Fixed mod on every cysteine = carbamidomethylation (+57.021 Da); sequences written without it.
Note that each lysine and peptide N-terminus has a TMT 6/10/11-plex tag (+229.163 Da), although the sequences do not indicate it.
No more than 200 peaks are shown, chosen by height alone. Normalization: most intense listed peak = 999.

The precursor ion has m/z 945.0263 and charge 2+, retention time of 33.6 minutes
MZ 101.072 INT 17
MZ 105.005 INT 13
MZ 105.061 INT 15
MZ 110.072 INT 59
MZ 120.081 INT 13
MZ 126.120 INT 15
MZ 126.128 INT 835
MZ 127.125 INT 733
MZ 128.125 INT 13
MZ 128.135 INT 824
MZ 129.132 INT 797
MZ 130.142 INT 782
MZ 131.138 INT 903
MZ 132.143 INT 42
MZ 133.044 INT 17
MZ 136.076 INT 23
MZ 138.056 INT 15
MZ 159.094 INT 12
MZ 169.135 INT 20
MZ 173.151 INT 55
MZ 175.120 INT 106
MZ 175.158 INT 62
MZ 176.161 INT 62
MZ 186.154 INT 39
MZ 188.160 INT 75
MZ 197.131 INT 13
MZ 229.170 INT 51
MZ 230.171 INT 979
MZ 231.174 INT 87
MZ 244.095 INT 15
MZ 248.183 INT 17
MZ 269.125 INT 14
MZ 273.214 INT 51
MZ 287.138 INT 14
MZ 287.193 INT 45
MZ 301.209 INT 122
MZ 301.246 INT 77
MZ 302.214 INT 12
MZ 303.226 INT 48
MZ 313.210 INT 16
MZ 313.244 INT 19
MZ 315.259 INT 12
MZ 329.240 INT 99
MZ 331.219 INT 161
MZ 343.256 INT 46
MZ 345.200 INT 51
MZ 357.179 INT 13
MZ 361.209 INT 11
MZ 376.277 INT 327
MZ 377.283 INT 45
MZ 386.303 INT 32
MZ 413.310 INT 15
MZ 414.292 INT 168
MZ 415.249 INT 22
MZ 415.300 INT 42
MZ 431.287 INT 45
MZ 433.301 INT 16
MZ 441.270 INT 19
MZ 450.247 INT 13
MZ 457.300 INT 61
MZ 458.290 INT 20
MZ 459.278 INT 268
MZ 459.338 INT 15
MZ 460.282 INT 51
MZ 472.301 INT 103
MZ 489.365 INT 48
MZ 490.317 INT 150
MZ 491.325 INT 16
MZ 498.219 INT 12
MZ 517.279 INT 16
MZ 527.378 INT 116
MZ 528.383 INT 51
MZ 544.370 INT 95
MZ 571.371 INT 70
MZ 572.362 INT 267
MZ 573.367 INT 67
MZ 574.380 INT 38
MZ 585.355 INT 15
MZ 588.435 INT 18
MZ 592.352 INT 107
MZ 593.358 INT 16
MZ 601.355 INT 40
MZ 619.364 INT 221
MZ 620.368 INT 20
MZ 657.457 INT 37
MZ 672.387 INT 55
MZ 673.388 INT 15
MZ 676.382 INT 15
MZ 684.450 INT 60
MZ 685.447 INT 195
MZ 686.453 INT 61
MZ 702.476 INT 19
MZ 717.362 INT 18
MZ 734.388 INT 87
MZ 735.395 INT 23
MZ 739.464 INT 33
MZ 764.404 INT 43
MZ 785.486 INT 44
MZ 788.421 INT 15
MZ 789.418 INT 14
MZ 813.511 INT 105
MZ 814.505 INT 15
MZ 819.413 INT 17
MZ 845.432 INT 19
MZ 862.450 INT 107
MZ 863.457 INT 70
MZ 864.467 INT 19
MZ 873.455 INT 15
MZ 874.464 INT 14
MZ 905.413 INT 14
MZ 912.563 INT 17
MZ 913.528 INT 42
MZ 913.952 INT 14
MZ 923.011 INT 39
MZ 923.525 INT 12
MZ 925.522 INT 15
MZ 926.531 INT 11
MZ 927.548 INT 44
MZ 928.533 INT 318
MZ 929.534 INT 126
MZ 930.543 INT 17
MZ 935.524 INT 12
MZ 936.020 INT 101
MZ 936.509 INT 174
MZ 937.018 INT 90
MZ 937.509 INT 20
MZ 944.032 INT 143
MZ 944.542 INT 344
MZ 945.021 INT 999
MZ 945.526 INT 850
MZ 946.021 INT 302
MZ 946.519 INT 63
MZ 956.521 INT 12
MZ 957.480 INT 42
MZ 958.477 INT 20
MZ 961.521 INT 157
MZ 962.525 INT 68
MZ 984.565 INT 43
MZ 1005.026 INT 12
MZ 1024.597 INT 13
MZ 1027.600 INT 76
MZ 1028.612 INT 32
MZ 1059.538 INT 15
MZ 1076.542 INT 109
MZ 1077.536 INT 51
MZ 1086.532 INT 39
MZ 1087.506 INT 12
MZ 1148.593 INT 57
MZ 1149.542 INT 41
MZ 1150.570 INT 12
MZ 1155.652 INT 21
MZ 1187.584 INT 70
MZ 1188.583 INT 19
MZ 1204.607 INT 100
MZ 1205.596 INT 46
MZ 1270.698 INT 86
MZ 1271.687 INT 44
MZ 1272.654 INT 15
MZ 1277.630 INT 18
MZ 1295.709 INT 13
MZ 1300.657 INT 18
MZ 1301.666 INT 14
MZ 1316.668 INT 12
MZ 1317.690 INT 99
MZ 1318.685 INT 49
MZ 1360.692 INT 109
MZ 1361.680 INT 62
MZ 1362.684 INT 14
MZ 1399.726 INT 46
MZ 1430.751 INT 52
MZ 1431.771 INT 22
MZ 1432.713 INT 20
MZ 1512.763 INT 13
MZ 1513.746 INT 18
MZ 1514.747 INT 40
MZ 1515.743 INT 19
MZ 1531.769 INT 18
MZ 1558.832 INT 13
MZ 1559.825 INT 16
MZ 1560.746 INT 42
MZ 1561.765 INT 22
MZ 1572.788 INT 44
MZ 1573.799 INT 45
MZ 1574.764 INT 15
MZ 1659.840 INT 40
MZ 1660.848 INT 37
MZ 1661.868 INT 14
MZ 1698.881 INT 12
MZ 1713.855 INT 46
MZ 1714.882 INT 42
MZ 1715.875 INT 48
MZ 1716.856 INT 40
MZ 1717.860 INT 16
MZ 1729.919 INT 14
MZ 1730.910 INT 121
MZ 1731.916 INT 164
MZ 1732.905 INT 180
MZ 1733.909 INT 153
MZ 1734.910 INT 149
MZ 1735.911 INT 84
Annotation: 376.277 y1+, 490.317 y2+, 619.364 y3+, 734.388 y4+, 862.450 y5+, 961.521 y6+, 1076.542 y7+, 1204.607 y8+, 1317.690 y9+, 1430.751 y10+, 1558.832 y11+, 331.219 b1+, 459.278 b2+, 572.362 b3+, 685.447 b4+, 813.511 b5+, 928.533 b6+, 1027.600 b7+, 1155.652 b8+, 1270.698 b9+, 1399.726 b10+, 601.355 y3-H2O+, 717.362 y4-NH3+, 845.432 y5-NH3+, 1187.584 y8-NH3+, 1300.657 y9-NH3+, 441.270 b2-H2O+, 303.226 a1+, 431.287 a2+, 544.370 a3+, 936.020 precursor-H2O++, 936.509 precursor-NH3++, 945.021 precursor++, 244.095 int(QD), 357.179 int(LQD), 101.072 imm(Q), 230.171 whole tag, 126.120 reporter ion, 126.128 reporter ion, 127.125 reporter ion, 128.125 reporter ion, 128.135 reporter ion, 129.132 reporter ion, 130.142 reporter ion, 131.138 reporter ion, 132.143 reporter ion M+1, 231.174 whole tag M+1, 377.283 y1+ M+1, 460.282 b2+ M+1, 491.325 y2+ M+1, 573.367 b3+ M+1, 620.368 y3+ M+1, 686.453 b4+ M+1, 735.395 y4+ M+1, 863.457 y5+ M+1, 864.467 y5+ M+2, 929.534 b6+ M+1, 930.543 b6+ M+2, 937.018 precursor-NH3++ M+1, 945.526 precursor++ M+1, 946.021 precursor++ M+2, 946.519 precursor++ M+3, 962.525 y6+ M+1, 1028.612 b7+ M+1, 1077.536 y7+ M+1, 1188.583 y8-NH3+ M+1, 1301.666 y9-NH3+ M+1, 1318.685 y9+ M+1, 1559.825 y11+ M+1
Ranking:
* TQLLQDVQDENK, near certain
Modifications: only the fixed ones
Calculated monoisotopic mass: 1888.0308 Da
Precursor mass error: +3.9 ppm
Share of listed intensity explained: 70%
Cleavages seen: 11 of 11
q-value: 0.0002
Protein: Kinectin (KTN1, Q86UP2)
Residues: 960-971
Protein's organism: Homo sapiens

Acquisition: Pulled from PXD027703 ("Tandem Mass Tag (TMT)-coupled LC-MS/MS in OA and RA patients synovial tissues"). Material from Homo sapiens was analysed. Sample details: run type: fraction series; material: synovial tissue; mixed groups: rheumatoid arthritis pools and osteoarthritis pools; extract: high pH reversed-phase peptide fraction. Digestion protease: trypsin. Run on Q Exactive, fragmented with HCD.